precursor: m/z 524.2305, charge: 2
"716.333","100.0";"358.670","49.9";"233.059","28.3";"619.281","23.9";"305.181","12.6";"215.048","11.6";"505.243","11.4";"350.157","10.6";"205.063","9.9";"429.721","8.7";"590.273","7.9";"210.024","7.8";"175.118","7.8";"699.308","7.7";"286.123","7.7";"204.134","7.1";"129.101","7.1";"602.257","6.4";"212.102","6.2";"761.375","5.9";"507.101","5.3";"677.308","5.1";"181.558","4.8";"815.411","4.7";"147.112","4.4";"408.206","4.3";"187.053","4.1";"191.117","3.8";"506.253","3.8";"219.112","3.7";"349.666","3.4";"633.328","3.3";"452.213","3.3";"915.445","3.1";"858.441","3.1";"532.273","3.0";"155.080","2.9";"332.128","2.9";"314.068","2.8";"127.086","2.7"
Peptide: ECVPNSNER
ID confidence: very strong
Mods: none
Chemical formula: C40H66N14O17S
Theoretical neutral mass: 1046.4451 Da
Error: +1.3 ppm
Matched intensity: 70%
Bond coverage: 5 of 8
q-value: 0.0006
Residues the ladder does not order: E1-C2, S6-E8
Marked peaks: 175.118 -> y1, 205.063 -> a2, 212.102 -> int. PN, 215.048 -> b2-H2O, 233.059 -> b2, 332.128 -> b3, 349.666 -> y6-H2O++, 350.157 -> y6-NH3++, 358.670 -> y6++, 408.206 -> y7++, 505.243 -> y4, 602.257 -> y5-NH3, 619.281 -> y5, 699.308 -> y6-NH3, 716.333 -> y6, 815.411 -> y7

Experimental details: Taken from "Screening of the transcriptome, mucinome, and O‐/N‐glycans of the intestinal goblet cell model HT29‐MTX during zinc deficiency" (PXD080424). The specimen is from Homo sapiens. Proteolysis: trypsin. Tandem mass spectra were obtained on Orbitrap Eclipse by means of HCD fragmentation.